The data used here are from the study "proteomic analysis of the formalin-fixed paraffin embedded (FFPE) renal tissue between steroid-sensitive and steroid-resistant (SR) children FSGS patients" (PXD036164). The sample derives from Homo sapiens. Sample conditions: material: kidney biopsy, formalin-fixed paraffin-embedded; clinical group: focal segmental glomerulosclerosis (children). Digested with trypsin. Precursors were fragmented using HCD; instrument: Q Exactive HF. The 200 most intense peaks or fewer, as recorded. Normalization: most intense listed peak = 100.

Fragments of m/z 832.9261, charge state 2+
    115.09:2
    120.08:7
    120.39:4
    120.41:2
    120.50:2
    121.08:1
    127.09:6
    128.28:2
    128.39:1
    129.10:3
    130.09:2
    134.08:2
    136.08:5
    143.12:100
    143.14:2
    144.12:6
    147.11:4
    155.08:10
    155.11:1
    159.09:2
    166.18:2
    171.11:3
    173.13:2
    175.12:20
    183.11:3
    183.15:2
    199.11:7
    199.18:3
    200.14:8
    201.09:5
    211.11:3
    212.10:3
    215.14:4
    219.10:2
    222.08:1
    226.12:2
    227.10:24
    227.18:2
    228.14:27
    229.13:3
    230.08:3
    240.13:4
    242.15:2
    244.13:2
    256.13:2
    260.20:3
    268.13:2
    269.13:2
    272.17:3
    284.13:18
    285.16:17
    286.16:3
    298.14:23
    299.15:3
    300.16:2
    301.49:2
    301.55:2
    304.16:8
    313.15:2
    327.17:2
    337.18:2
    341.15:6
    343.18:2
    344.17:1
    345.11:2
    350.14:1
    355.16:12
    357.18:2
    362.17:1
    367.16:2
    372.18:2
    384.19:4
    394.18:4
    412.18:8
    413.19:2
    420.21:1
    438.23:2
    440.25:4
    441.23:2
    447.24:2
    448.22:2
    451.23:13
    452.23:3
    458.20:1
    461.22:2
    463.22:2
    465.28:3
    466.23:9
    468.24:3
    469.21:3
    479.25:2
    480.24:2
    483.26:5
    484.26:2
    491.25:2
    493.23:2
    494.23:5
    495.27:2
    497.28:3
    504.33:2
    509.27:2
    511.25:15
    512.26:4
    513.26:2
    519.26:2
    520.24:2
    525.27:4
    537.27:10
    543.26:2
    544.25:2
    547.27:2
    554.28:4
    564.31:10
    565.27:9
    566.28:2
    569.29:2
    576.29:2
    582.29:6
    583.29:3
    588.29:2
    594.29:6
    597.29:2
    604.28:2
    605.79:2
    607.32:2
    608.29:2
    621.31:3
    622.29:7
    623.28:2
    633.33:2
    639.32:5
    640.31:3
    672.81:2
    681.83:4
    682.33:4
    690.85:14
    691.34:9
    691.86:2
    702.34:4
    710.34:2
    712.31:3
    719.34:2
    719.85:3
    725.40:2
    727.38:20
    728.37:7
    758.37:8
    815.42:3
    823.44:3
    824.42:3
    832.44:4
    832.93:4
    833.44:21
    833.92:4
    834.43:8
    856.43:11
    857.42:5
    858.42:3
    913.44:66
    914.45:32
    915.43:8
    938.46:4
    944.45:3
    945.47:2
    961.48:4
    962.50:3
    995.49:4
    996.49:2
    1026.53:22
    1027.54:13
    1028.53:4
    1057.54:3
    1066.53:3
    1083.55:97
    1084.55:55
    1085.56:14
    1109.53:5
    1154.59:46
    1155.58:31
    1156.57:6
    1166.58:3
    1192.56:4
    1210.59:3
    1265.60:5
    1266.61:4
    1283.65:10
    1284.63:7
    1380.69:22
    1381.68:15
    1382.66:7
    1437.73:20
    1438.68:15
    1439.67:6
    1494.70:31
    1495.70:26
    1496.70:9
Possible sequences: {"(+57.02)-LGGPEAGLGEYLFER": "likely"}
Annotated peaks:
* 120.08 = imm. F
* 127.09 = GP-CO internal
* 136.08 = imm. Y
* 143.12 = a1
* 144.12 = a1 M+1
* 155.08 = GP internal
* 171.11 = b1
* 175.12 = y1
* 199.11 = PE-CO internal
* 200.14 = a2
* 201.09 = EA internal
* 212.10 = GGP internal
* 227.10 = PE internal
* 228.14 = b2
* 242.15 = AGL internal
* 284.13 = GPE internal
* 285.16 = b3
* 286.16 = b3 M+1
* 298.14 = PEA internal
* 299.15 = PEA internal M+1
* 300.16 = LGE internal
* 304.16 = y2
* 355.16 = GPEA internal
* 448.22 = y7-H2O 2+
* 451.23 = y3
* 452.23 = y3 M+1
* 463.22 = LGEY internal
* 483.26 = a5
* 484.26 = a5 M+1
* 511.25 = b5
* 512.26 = b5 M+1
* 513.26 = b5 M+2
* 525.27 = PEAGLG internal
* 564.31 = y4
* 569.29 = y10-NH3 2+
* 582.29 = b6
* 583.29 = b6 M+1
* 621.31 = b7-H2O
* 639.32 = b7
* 681.83 = y12-H2O 2+
* 682.33 = y12-H2O 2+ M+1
* 690.85 = y12 2+
* 691.34 = y12 2+ M+1
* 727.38 = y5
* 824.42 = parent-NH3 2+
* 856.43 = y6
* 857.42 = y6 M+1
* 913.44 = y7
* 914.45 = y7 M+1
* 938.46 = b10
* 1026.53 = y8
* 1027.54 = y8 M+1
* 1066.53 = y9-NH3
* 1083.55 = y9
* 1084.55 = y9 M+1
* 1085.56 = y9 M+2
* 1154.59 = y10
* 1283.65 = y11
* 1380.69 = y12
* 1381.68 = y12 M+1